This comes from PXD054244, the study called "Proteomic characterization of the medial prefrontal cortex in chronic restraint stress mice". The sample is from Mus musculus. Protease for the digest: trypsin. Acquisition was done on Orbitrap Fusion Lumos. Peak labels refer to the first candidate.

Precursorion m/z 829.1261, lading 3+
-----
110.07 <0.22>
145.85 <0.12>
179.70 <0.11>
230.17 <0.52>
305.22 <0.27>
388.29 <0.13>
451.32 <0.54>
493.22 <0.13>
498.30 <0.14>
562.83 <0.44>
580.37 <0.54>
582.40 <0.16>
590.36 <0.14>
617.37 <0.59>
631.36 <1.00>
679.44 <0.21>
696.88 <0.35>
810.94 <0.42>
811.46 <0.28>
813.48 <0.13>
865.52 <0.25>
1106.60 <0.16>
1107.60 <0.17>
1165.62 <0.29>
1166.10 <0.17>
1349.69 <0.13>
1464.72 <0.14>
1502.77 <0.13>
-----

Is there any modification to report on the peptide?
Yes. Reportable: a TMTpro tag on the N-terminus, a TMTpro tag on K1 and a TMTpro tag on K12.

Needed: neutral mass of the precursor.
From (m/z − 1.00728) × 3 we get 2484.356 Da.

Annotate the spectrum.
451.32 [y1], 580.37 [y2], 679.44 [y3], 865.52 [y4], 498.30 [b3^2], 562.83 [b4^2], 631.36 [b5^2], 696.88 [b6^2], 810.94 [b8^2], 110.07 [Imm-H], 305.22 [whole tag]

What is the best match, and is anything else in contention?
(tmtpro)-K(tmtpro)EEEHMIDWVEK(tmtpro) 99%

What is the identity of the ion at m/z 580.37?
mz=580.37; ion=y2; description=the last 2 residues (EK), charge 1+